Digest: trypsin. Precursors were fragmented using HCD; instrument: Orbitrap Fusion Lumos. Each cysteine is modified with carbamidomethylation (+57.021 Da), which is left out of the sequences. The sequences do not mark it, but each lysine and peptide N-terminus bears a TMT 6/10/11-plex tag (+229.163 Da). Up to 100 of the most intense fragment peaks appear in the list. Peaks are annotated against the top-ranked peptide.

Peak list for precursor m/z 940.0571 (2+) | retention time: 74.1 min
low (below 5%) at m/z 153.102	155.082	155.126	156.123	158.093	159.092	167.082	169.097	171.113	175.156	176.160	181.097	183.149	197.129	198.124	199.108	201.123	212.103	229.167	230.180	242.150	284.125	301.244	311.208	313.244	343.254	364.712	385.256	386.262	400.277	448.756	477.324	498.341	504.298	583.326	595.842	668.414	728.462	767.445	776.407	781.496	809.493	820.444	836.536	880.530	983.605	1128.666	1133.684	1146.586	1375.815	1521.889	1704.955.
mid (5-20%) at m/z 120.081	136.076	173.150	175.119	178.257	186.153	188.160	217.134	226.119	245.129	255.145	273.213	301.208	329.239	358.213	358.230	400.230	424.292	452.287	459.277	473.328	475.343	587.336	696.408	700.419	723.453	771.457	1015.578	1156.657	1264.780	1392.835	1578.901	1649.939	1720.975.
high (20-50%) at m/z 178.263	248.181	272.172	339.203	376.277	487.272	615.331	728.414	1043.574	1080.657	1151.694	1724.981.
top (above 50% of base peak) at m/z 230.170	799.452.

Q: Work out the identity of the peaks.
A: {"120.08": "imm F", "158.09": "y1-17", "169.10": "internal-AP", "175.12": "y1", "198.12": "internal-PQ-28", "217.13": "internal-PF-28", "226.12": "internal-PQ", "230.17": "cleaved tag", "242.15": "internal-QL", "245.13": "internal-PF", "255.15": "y2-17", "272.17": "y2", "273.21": "a1", "301.21": "b1", "339.20": "internal-LPQ", "358.21": "internal-PFL", "358.23": "b2", "385.26": "y3", "452.29": "internal-LPQL", "459.28": "a3", "487.27": "b3", "498.34": "y4", "583.33": "internal-PFLPQ", "587.34": "a4", "615.33": "b4", "696.41": "internal-PFLPQL", "700.42": "a5", "723.45": "y6", "728.41": "b5", "771.46": "a6", "799.45": "b6", "836.54": "y7", "983.61": "y8", "1015.58": "a8", "1043.57": "b8", "1080.66": "y9", "1128.67": "a9", "1151.69": "y10", "1156.66": "b9", "1264.78": "y11", "1375.82": "y12-17", "1392.84": "y12", "1521.89": "y13", "1578.90": "y14"}

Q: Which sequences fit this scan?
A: AGEQLAPFLPQLIPR 0.99

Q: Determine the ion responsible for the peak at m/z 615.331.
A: The peak at m/z 615.331 belongs to b4, i.e. the first 4 residues (AGEQ), charge 1+.

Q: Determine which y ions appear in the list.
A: y1, y2, y3, y4, y6, y7, y8, y9, y10, y11, y12, y13 and y14.

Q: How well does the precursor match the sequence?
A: With a calculated m/z of 940.0538, the error comes to +3.5 ppm.

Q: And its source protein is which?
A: Proteasome adapter and scaffold protein ECM29 (Ecpas, A0A9J7JAL6), residues 1112 to 1126.